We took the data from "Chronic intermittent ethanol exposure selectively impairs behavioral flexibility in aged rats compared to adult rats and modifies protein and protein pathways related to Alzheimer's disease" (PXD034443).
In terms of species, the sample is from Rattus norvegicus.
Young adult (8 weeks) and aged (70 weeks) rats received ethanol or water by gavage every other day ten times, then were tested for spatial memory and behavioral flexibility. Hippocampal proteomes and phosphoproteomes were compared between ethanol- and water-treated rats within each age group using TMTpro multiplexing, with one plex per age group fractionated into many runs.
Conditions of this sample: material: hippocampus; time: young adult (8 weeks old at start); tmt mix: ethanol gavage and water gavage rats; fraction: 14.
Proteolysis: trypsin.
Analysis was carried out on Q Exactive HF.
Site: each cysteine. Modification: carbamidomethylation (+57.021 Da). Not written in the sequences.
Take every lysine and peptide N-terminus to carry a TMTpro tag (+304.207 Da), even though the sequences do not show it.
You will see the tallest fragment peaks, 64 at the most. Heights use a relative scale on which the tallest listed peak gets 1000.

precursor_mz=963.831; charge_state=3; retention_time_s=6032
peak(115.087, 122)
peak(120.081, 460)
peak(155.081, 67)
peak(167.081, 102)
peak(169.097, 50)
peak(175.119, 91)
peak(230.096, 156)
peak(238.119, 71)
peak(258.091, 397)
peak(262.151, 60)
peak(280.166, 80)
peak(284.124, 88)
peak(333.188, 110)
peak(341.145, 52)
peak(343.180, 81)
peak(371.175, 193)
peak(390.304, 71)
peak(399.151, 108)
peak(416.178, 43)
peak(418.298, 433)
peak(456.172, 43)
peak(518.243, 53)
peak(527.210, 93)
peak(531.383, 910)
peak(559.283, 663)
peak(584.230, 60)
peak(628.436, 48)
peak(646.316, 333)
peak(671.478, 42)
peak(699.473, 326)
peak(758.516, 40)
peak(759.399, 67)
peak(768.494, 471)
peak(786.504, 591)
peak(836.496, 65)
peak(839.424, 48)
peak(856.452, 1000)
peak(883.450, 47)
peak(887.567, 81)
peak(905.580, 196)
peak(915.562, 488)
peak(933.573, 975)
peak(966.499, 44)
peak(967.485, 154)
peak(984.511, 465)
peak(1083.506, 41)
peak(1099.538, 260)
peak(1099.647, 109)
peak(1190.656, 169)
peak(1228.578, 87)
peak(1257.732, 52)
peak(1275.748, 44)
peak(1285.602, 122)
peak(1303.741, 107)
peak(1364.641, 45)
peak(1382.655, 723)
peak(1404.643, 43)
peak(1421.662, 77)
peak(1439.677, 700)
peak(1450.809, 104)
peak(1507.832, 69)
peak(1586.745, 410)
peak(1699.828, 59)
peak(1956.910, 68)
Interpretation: LLPASFPCIFGPGEDQPLSPEASR (firm, 99%)
PTMs: only the fixed ones; Molecular formula: C124[13C]7H202N30[15N]2O39S; Monoisotopic mass: 2888.4703 Da; Bond coverage: 21 of 23; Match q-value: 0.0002; Protein's organism: Rattus norvegicus; Observed mass: 2888.471 Da
Ions assigned:
120.08,imm F
155.08,GP internal
169.10,PA internal
175.12,y1
230.10,PC-CO internal
258.09,PC internal
262.15,y2
284.12,PGE internal
333.19,y3
341.15,DQP internal
371.18,PCI internal
390.30,a1
399.15,PGED internal
418.30,b1
518.24,FPCI internal
527.21,PGEDQ internal
531.38,b2
559.28,y5
628.44,b3
646.32,y6
671.48,a4
699.47,b4
759.40,y7
768.49,b5-H2O
786.50,b5
839.42,y8-NH3
856.45,y8
905.58,a6
915.56,b6-H2O
933.57,b6
966.50,y9-H2O
967.49,y9-NH3
984.51,y9
1099.54,y10
1190.66,b8
1228.58,y11
1275.75,a9
1285.60,y12
1303.74,b9
1364.64,y13-H2O
1382.66,y13
1421.66,y14-H2O
1439.68,y14
1450.81,b10
1507.83,b11
1586.75,y15
1699.83,y16
1956.91,y18